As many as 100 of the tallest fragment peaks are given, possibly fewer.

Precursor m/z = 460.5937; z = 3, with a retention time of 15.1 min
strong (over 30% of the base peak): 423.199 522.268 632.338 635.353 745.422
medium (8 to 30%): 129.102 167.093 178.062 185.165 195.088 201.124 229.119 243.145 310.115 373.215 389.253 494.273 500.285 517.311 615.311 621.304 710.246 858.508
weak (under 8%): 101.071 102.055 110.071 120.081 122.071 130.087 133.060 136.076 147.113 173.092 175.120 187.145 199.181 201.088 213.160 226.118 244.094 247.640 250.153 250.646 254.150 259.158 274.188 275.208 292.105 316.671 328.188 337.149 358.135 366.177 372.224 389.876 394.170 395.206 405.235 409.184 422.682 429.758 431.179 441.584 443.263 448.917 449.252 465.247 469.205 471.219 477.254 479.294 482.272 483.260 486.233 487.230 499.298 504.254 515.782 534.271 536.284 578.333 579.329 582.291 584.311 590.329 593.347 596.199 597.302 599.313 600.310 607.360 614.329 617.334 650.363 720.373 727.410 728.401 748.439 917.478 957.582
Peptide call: GHDLVILDQNKK
Est. probability: 0.50
Next best: GHDLVLLDQNKK (0.50)
Fragment ions under the best match: {"522.27": "b_5", "632.34": "y_5", "745.42": "y_6", "423.20": "b_4", "635.35": "b_6", "310.12": "b_3", "195.09": "b_2", "129.10": "y_1-H2O", "494.27": "a_5", "858.51": "y_7", "517.31": "y_4", "373.22": "y_6²⁺", "500.29": "y_4-NH3", "229.12": "internal DL", "389.25": "y_3", "615.31": "y_5-NH3", "167.09": "a_2", "243.15": "internal NK", "185.17": "internal LV-CO", "201.12": "internal DL-CO", "147.11": "y_1", "395.21": "a_4", "275.21": "y_2", "110.07": "imm(H)", "499.30": "y_4-H2O", "504.25": "b_5-H2O", "244.09": "internal DQ", "429.76": "y_7²⁺", "614.33": "y_5-H2O", "728.40": "y_6-NH3", "607.36": "a_6", "328.19": "internal DLV", "316.67": "y_5²⁺", "617.33": "b_11²⁺", "250.65": "y_4-NH3²⁺", "213.16": "internal LV", "259.16": "y_4²⁺", "130.09": "y_1-NH3", "465.25": "internal HDLV", "593.35": "y_10²⁺", "727.41": "y_6-H2O", "441.58": "y_11³⁺", "101.07": "imm(Q)", "479.29": "y_8²⁺", "471.22": "internal LDQN", "292.11": "b_3-H2O", "358.14": "internal DQN", "957.58": "y_8", "748.44": "b_7", "486.23": "internal DQNK", "372.22": "y_3-NH3", "366.18": "internal HDL"}

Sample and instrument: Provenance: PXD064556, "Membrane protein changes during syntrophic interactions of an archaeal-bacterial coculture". Species in the dataset: Nitratidesulfovibrio vulgaris str. Hildenborough and Methanococcus maripaludis S2. Recorded for this sample: treatment: monoculture; material: whole cells; medium: CCMA medium, anaerobic, 37 °C; time: stationary phase. Enzymatic digestion was performed using trypsin. How were the spectra acquired? On Orbitrap Exploris 480, using HCD.